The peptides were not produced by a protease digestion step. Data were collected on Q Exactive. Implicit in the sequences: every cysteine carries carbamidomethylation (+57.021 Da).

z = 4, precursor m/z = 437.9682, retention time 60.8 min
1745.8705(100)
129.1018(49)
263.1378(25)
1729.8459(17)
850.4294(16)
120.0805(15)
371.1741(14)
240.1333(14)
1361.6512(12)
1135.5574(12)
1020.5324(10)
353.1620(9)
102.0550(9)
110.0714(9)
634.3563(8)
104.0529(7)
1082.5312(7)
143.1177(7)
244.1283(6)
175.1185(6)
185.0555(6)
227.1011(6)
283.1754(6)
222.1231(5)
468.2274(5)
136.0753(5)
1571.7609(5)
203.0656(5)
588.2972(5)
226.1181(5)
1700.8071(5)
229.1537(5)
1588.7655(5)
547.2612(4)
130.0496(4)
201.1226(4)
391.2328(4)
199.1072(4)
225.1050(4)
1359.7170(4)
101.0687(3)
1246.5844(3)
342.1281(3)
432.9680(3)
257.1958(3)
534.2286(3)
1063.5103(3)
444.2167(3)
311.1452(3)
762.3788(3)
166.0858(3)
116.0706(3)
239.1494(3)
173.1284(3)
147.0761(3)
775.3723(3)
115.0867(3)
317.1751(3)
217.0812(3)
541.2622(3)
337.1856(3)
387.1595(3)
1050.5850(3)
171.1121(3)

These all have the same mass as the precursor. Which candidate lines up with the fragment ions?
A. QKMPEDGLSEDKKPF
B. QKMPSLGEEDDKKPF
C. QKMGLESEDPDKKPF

A: QKMPEDGLSEDKKPF. A count of matched b and y ions gives 8 for A, 5 for B and 5 for C.

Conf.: secure
Annotated peaks: 263.1378 (y2); 850.4294 (y7); 120.0805 (b2-H2O++); 371.1741 (b3-NH3); 240.1333 (b2-NH3); 1361.6512 (y12); 1135.5574 (y10); 1020.5324 (y9); 102.0550 (imm(E)); 634.3563 (y5); 104.0529 (imm(M)); 468.2274 (b4-NH3); 391.2328 (y3); 1246.5844 (y11-H2O); 342.1281 (internal-PED); 166.0858 (y1); 239.1494 (b2-H2O)